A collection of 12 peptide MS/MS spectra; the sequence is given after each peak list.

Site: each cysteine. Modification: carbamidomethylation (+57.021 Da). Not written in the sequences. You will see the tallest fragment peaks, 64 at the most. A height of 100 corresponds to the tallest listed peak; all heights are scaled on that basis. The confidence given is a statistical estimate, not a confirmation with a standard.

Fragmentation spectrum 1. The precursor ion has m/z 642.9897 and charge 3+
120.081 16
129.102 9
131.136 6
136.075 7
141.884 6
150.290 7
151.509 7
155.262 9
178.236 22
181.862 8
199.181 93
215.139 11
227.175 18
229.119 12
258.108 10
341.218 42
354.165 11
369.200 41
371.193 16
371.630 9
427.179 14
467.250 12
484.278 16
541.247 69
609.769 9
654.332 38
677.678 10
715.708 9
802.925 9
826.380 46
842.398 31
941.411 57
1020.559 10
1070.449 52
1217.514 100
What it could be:
  IIQELLFEDGDLGDGHR 0.95
Measured neutral mass: 1925.947 Da
Matched peaks:
* 120.081 = imm(F)
* 199.181 = a2
* 227.175 = b2
* 229.119 = internal-DL
* 258.108 = internal-QE
* 369.200 = y3
* 371.193 = internal-IQE
* 467.250 = b4-NH3
* 484.278 = b4
* 541.247 = y5
* 654.332 = y6
* 826.380 = y8
* 941.411 = y9
* 1070.449 = y10
* 1217.514 = y11

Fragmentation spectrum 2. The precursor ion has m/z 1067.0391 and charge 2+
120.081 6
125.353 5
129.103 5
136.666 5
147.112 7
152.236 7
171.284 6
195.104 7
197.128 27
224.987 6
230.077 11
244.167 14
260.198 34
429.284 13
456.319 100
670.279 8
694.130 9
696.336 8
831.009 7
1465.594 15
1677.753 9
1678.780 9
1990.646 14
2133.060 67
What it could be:
  NDEGNDKYSLDVDLVPVIK 0.90
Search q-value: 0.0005; Measured neutral mass: 2132.064 Da
Matched peaks:
* 129.103 = y1-H2O
* 147.112 = y1
* 197.128 = internal-VP
* 230.077 = b2
* 260.198 = y2
* 456.319 = y4
* 1465.594 = b13
* 1677.753 = b15
* 2133.060 = prec

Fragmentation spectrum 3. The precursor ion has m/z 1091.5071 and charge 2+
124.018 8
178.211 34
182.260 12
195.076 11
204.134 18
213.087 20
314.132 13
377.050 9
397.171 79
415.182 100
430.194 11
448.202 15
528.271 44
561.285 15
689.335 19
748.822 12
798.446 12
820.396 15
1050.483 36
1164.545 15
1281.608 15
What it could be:
  [Acetyl]-STTTITDEQLETMQIEDGK 0.90
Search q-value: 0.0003; Measured neutral mass: 2181.000 Da
Matched peaks:
* 204.134 = y2
* 213.087 = b2-H2O
* 314.132 = b3-H2O
* 415.182 = b4-H2O
* 430.194 = y4-H2O
* 448.202 = y4
* 528.271 = b5-H2O
* 561.285 = y5
* 689.335 = y6
* 820.396 = y7
* 1050.483 = y9

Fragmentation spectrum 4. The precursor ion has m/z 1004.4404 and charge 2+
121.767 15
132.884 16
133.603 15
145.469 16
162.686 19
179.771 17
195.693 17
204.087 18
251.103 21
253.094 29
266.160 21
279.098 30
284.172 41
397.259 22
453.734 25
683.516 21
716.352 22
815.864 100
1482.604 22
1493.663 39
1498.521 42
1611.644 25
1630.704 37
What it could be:
  DYVHDDTTECFDILHK 0.90
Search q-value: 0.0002; Measured neutral mass: 2006.866 Da
Matched peaks:
* 251.103 = a2
* 253.094 = internal-HD
* 266.160 = y2-H2O
* 279.098 = b2
* 284.172 = y2
* 397.259 = y3
* 815.864 = y13++
* 1493.663 = y12
* 1498.521 = b12
* 1611.644 = b13
* 1630.704 = y13

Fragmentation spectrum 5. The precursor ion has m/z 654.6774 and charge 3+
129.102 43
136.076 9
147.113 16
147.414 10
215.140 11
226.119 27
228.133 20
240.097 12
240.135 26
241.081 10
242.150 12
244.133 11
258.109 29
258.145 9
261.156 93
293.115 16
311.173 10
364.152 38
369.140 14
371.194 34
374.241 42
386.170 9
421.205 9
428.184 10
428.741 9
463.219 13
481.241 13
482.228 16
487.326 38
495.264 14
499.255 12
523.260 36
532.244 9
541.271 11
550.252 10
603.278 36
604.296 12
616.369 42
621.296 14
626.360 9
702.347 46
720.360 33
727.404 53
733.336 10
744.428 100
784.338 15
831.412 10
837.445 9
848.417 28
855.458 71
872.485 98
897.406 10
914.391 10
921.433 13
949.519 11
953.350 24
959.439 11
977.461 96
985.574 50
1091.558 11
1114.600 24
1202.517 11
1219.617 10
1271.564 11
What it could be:
  EKYEAVQELQQELINK 0.99
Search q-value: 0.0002; Measured neutral mass: 1961.010 Da
Matched peaks:
* 129.102 = y1-H2O
* 136.076 = imm(Y)
* 147.113 = y1
* 228.133 = internal-VQ
* 240.097 = internal-QE-H2O
* 240.135 = b2-H2O
* 242.150 = internal-LQ
* 244.133 = y2-NH3
* 258.109 = internal-QE
* 258.145 = b2
* 261.156 = y2
* 293.115 = internal-YE
* 364.152 = internal-YEA
* 371.194 = internal-QEL
* 374.241 = y3
* 386.170 = internal-QQE
* 421.205 = b3
* 463.219 = internal-YEAV
* 487.326 = y4
* 499.255 = internal-QELQ
* 532.244 = b4-H2O
* 550.252 = b4
* 603.278 = b5-H2O
* 616.369 = y5
* 621.296 = b5
* 702.347 = b6-H2O
* 720.360 = b6
* 727.404 = y6-NH3
* 744.428 = y6
* 848.417 = b7
* 855.458 = y7-NH3
* 872.485 = y7
* 959.439 = b8-H2O
* 977.461 = b8
* 985.574 = y8

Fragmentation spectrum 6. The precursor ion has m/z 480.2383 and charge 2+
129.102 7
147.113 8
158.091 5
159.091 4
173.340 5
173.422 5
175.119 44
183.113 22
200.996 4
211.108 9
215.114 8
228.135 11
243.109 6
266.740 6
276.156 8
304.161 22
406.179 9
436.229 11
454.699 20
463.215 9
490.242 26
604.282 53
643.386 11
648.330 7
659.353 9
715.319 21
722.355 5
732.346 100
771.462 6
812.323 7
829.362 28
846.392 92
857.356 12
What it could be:
  LNQNWER 0.99
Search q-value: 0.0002; Measured neutral mass: 958.462 Da
Matched peaks:
* 158.091 = y1-NH3
* 159.091 = imm(W)
* 175.119 = y1
* 211.108 = b2-NH3
* 215.114 = internal-NQ-CO
* 228.135 = b2
* 243.109 = internal-NQ
* 304.161 = y2
* 490.242 = y3
* 604.282 = y4
* 715.319 = y5-NH3
* 732.346 = y5
* 829.362 = y6-NH3
* 846.392 = y6

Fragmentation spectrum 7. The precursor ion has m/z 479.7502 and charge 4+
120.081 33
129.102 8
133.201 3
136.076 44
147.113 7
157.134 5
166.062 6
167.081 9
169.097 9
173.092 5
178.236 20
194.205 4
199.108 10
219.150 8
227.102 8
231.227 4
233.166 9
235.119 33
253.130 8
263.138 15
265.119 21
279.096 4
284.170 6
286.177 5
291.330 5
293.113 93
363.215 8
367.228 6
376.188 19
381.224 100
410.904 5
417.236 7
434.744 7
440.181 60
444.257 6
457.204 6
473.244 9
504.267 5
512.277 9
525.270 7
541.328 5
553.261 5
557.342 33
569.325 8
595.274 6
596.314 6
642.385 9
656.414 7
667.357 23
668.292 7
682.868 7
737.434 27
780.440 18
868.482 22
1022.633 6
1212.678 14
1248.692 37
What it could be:
  YEFIDPETALIKDPHK 0.99
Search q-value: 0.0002; Measured neutral mass: 1914.972 Da
Matched peaks:
* 120.081 = imm(F)
* 129.102 = y1-H2O
* 136.076 = imm(Y)
* 147.113 = y1
* 173.092 = internal-TA
* 199.108 = internal-PE-CO
* 227.102 = internal-PE
* 235.119 = internal-PH
* 265.119 = a2
* 284.170 = y2
* 286.177 = internal-TAL
* 293.113 = b2
* 363.215 = y3-H2O
* 376.188 = internal-FID
* 381.224 = y3
* 440.181 = b3
* 525.270 = a4
* 553.261 = b4
* 668.292 = b5
* 737.434 = y6
* 1248.692 = y11

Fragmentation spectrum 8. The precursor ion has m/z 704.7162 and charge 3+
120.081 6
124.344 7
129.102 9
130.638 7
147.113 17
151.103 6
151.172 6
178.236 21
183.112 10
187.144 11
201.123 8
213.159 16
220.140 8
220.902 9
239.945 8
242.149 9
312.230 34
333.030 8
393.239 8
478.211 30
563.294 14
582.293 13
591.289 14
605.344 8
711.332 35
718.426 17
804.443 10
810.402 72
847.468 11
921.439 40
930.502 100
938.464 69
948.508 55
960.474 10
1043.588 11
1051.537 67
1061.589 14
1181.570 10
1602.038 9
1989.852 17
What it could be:
  LVHSPALETILQVENSYAK 0.99
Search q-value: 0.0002; Measured neutral mass: 2111.127 Da
Matched peaks:
* 129.102 = y1-H2O
* 147.113 = y1
* 201.123 = y2-NH3
* 213.159 = b2
* 242.149 = internal-LQ
* 582.293 = y5
* 605.344 = b6
* 711.332 = y6
* 718.426 = b7
* 810.402 = y7
* 847.468 = b8
* 921.439 = y8-NH3
* 930.502 = b9-H2O
* 938.464 = y8
* 948.508 = b9
* 1043.588 = b10-H2O
* 1051.537 = y9
* 1061.589 = b10

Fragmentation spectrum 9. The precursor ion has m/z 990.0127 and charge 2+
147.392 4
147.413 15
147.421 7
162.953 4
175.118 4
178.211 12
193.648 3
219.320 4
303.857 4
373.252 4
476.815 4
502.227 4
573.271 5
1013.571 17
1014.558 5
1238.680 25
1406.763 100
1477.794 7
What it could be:
  TASNQAPAPQPVESLDVVR 0.90
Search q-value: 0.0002; Measured neutral mass: 1978.011 Da
Matched peaks:
* 175.118 = y1
* 373.252 = y3
* 502.227 = b5
* 573.271 = b6
* 1013.571 = y9
* 1238.680 = y11
* 1406.763 = y13
* 1477.794 = y14

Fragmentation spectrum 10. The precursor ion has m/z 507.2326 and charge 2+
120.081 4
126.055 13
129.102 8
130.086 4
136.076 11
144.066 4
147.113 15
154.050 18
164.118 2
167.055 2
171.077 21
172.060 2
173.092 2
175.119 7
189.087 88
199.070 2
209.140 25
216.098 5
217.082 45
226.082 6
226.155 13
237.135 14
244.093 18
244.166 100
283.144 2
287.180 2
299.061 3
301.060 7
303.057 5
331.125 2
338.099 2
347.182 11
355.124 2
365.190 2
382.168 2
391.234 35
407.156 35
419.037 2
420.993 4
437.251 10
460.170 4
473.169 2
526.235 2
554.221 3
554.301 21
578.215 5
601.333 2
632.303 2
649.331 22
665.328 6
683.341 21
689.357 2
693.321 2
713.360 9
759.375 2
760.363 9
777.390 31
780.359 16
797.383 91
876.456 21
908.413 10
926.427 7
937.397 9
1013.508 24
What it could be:
  SENEYFPK 0.99
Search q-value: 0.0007; Measured neutral mass: 1012.451 Da
Matched peaks:
* 120.081 = imm(F)
* 129.102 = y1-H2O
* 130.086 = y1-NH3
* 136.076 = imm(Y)
* 147.113 = y1
* 189.087 = a2
* 199.070 = b2-H2O
* 216.098 = internal-EN-CO
* 217.082 = b2
* 226.082 = internal-EN-H2O
* 226.155 = y2-H2O
* 244.093 = internal-EN
* 244.166 = y2
* 331.125 = b3
* 391.234 = y3
* 407.156 = internal-NEY
* 460.170 = b4
* 554.301 = y4
* 665.328 = y5-H2O
* 683.341 = y5
* 780.359 = y6-NH3
* 797.383 = y6
* 908.413 = y7-H2O
* 926.427 = y7

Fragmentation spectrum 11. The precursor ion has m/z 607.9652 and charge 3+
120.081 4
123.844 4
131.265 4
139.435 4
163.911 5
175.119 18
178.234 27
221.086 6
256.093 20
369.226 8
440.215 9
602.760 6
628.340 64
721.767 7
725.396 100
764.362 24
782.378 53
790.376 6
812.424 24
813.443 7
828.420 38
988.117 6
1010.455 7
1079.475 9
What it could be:
  IVHTEDSPMSPPQIDR 0.90
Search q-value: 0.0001; Measured neutral mass: 1820.874 Da
Matched peaks:
* 175.119 = y1
* 440.215 = b8++
* 628.340 = y5
* 725.396 = y6
* 764.362 = b7-H2O
* 782.378 = b7
* 812.424 = y7
* 1010.455 = b9
* 1079.475 = b10-H2O

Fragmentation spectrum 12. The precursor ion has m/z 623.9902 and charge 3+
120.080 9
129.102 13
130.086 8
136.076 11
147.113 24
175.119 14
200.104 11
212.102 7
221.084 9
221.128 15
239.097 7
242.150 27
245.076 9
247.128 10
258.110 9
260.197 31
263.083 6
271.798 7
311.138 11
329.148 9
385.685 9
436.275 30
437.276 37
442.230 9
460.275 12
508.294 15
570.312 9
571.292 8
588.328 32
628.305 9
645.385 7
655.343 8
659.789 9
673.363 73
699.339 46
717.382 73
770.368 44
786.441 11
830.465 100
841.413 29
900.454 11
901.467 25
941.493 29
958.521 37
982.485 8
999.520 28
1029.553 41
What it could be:
  LQGEAEAAAAQLEQAELK 0.99
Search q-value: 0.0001; Measured neutral mass: 1868.949 Da
Matched peaks:
* 129.102 = y1-H2O
* 130.086 = y1-NH3
* 147.113 = y1
* 200.104 = internal-AQ
* 242.150 = b2
* 258.110 = internal-EQ
* 260.197 = y2
* 311.138 = internal-EQA-H2O
* 329.148 = internal-EQA
* 442.230 = internal-AQLE
* 460.275 = y4
* 588.328 = y5
* 628.305 = b6
* 699.339 = b7
* 717.382 = y6
* 770.368 = b8
* 830.465 = y7
* 841.413 = b9
* 941.493 = y8-NH3
* 958.521 = y8
* 1029.553 = y9

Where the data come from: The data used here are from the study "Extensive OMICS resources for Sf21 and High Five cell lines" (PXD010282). The study's record names Spodoptera frugiperda and Trichoplusia ni. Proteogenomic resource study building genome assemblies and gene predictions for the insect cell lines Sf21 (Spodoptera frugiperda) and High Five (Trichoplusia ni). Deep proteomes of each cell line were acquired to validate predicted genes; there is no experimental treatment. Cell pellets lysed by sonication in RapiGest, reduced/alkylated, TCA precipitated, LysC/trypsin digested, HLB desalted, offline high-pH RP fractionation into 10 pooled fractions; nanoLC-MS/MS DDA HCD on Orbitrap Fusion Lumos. Protein cleavage by trypsin. The software merged each recognised isotope cluster into one peak at charge 1.